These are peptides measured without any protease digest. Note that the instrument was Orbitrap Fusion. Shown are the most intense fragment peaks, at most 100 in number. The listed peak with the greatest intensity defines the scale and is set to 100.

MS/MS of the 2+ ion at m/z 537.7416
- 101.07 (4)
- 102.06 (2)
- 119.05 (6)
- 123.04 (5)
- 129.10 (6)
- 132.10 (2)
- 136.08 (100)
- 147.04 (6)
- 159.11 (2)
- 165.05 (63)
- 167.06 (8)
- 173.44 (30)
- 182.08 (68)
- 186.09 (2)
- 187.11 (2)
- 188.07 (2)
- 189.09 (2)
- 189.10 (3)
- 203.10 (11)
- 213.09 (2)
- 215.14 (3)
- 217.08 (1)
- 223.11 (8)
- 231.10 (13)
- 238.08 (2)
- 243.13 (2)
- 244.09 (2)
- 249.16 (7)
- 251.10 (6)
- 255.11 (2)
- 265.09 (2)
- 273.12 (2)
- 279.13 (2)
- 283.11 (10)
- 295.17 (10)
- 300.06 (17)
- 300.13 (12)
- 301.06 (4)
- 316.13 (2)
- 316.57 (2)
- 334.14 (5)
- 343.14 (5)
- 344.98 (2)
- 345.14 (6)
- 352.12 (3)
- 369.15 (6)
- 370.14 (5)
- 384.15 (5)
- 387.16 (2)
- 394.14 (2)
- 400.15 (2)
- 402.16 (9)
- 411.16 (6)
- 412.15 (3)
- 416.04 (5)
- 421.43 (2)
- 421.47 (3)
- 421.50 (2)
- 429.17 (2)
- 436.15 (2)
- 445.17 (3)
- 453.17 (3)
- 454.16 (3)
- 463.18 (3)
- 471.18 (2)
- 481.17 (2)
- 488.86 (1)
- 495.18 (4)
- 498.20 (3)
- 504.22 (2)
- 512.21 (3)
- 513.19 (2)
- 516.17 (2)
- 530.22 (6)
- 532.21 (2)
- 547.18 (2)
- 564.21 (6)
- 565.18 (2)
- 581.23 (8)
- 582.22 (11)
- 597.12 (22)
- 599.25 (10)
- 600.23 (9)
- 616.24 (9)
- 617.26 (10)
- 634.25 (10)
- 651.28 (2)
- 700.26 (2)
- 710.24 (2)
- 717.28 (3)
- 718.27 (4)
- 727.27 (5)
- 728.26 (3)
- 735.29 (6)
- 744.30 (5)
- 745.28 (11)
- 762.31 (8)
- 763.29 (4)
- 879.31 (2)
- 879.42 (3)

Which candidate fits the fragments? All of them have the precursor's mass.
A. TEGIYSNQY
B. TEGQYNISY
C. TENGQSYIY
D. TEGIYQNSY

C, sequence TENGQSYIY. In terms of matched b and y ions, the counts are 2 for A, 2 for B, 7 for C and 2 for D.

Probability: 99%
Peaks accounted for: 101.07 immonium Q | 102.06 immonium E | 136.08 immonium Y | 182.08 y1 | 203.10 a2 | 213.09 b2-18 | 231.10 b2 | 255.11 int GQS-18 | 273.12 int GQS | 295.17 y2 | 300.13 int NGQ | 345.14 b3 | 384.15 b4-18 | 387.16 int NGQS | 402.16 b4 | 429.17 int ENGQ | 512.21 b5-18 | 513.19 b5-17 | 530.22 b5 | 600.23 b6-17 | 617.26 b6 | 762.31 b7-18 | 763.29 b7-17